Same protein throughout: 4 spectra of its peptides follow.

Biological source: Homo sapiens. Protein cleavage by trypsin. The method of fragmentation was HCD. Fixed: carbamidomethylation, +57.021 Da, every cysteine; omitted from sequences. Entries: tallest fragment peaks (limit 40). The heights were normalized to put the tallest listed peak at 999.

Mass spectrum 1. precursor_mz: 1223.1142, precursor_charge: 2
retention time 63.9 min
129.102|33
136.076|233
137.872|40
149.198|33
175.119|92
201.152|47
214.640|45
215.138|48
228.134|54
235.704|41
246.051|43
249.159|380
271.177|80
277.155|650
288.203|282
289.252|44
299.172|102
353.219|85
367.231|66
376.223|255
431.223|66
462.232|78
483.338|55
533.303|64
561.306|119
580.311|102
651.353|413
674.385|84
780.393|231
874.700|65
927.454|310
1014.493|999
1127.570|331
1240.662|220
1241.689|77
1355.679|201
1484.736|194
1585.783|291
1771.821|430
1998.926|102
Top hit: LYVAGGLGETEDLLSFEAYELR
Estimated confidence: 99%
Interpreted peaks: 175.119 y1 | 288.203 y2 | 580.311 y4 | 651.353 y5 | 780.393 y6 | 927.454 y7 | 1014.493 y8 | 1127.570 y9 | 1240.662 y10 | 1355.679 y11 | 1484.736 y12 | 1585.783 y13 | 1771.821 y15 | 1998.926 y18 | 277.155 b2 | 376.223 b3 | 561.306 b6 | 674.385 b7 | 271.177 y2-17 | 249.159 a2 | 228.134 internal-VAG | 299.172 internal-AGGL | 136.076 imm. Y

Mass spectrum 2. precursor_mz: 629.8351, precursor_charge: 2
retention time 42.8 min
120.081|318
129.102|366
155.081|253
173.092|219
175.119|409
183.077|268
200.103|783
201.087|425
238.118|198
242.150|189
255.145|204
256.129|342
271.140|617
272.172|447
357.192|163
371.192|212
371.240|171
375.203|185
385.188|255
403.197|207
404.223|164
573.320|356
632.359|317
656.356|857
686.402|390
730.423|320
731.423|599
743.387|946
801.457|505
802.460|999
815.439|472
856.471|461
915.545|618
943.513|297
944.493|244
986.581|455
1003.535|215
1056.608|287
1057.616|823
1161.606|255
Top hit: PGTFLSPMGVPR
Estimated confidence: 99%
Interpreted peaks: 175.119 y1 | 272.172 y2 | 371.240 y3 | 656.356 y6 | 743.387 y7 | 856.471 y8 | 1003.535 y9 | 1161.606 y11 | 155.081 b2 | 256.129 b3 | 403.197 b4 | 255.145 y2-17 | 238.118 b3-18 | 385.188 b4-18 | 375.203 a4 | 120.081 imm. F

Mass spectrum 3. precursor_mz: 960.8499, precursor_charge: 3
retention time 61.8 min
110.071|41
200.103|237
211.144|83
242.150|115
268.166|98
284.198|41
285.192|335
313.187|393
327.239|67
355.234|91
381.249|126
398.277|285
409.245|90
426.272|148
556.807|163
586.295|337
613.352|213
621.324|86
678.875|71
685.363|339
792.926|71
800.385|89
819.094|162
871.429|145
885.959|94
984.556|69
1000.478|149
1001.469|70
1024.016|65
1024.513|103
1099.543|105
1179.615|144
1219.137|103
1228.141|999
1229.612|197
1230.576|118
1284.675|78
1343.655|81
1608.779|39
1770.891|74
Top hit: AAGLLPPLTPDLLHQLMVEADVPGQER
Estimated confidence: 99%
Interpreted peaks: 586.295 y5 | 685.363 y6 | 800.385 y7 | 871.429 y8 | 1000.478 y9 | 1099.543 y10 | 1230.576 y11 | 1343.655 y12 | 1608.779 y14 | 1024.016 y18^2+ | 1179.615 y21^2+ | 1228.141 y22^2+ | 1284.675 y23^2+ | 200.103 b3 | 313.187 b4 | 426.272 b5 | 1219.137 y22-18^2+ | 285.192 a4 | 398.277 a5 | 211.144 internal-LP | 242.150 internal-QL | 284.198 internal-GLL | 355.234 internal-AGLL | 381.249 internal-GLLP | 409.245 internal-PPLT | 621.324 internal-PPLTPD | 110.071 imm. H | 1024.513 y18^2+ isotope

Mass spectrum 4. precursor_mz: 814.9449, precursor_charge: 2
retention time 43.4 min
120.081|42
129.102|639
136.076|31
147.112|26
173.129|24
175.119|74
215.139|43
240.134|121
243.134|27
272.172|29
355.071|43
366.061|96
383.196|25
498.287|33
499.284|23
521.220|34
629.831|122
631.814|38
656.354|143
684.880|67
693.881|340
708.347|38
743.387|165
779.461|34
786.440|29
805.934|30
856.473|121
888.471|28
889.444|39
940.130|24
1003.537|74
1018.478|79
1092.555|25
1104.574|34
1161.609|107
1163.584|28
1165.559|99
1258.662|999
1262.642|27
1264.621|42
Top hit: LEKPGTFLSPMGVPR
Estimated confidence: 99%
Interpreted peaks: 175.119 y1 | 272.172 y2 | 656.354 y6 | 743.387 y7 | 856.473 y8 | 1003.537 y9 | 1161.609 y11 | 693.881 y13^2+ | 243.134 b2 | 1258.662 b12 | 629.831 b12^2+ | 684.880 y13-18^2+ | 215.139 a2 | 805.934 prec-18^2+ | 120.081 imm. F

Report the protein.
Kelch-like protein 33 (KLHL33, A6NCF5).

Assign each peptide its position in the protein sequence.
AAGLLPPLTPDLLHQLMVEADVPGQER (177-203), LEKPGTFLSPMGVPR (394-408), PGTFLSPMGVPR (397-408), LYVAGGLGETEDLLSFEAYELR (420-441).

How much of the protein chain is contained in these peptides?
Of 533 residues, they cover 64 (12%).